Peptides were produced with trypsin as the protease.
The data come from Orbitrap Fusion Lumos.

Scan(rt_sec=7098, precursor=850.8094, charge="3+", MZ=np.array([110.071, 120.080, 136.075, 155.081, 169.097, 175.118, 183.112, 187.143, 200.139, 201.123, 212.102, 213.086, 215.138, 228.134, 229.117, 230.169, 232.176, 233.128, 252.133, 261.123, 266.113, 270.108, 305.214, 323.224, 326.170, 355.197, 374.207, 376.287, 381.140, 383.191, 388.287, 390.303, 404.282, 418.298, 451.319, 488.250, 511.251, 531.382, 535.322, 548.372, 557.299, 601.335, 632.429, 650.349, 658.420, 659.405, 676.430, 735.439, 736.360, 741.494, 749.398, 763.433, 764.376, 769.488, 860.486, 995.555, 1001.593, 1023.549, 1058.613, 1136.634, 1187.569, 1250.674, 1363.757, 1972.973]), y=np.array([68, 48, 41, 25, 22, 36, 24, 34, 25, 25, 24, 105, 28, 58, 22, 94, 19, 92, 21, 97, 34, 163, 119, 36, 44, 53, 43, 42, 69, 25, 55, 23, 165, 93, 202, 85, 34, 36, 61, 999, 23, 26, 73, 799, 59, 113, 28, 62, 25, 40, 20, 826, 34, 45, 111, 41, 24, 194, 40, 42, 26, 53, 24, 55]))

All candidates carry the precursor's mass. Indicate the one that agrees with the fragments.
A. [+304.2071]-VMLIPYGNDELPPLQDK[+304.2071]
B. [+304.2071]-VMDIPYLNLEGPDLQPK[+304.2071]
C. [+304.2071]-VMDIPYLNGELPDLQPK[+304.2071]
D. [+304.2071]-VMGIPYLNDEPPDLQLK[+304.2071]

B - [+304.2071]-VMDIPYLNLEGPDLQPK[+304.2071]. b and y ions that find a matching peak: 4 for A, 14 for B, 12 for C and 3 for D.

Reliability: near certain, 99%
Marked peaks:
- 136.075: imm. Y
- 155.081: internal GP
- 200.139: internal LN-CO
- 201.123: internal DI-CO
- 213.086: internal PD
- 228.134: internal LN
- 229.117: internal DI
- 233.128: internal PY-CO
- 261.123: internal PY
- 270.108: internal GPD
- 305.214: cleaved tag
- 326.170: internal DIP
- 374.207: internal IPY
- 376.287: a_1
- 383.191: internal GPDL
- 404.282: b_1
- 451.319: y_1
- 488.250: internal PYLN
- 535.322: b_2
- 548.372: y_2
- 601.335: internal PYLNL
- 650.349: b_3
- 658.420: y_3-H2O
- 659.405: y_3-NH3
- 676.430: y_3
- 735.439: a_4
- 763.433: b_4
- 860.486: b_5
- 995.555: a_6
- 1001.593: y_6
- 1023.549: b_6
- 1058.613: y_7
- 1136.634: b_7
- 1250.674: b_8
- 1363.757: b_9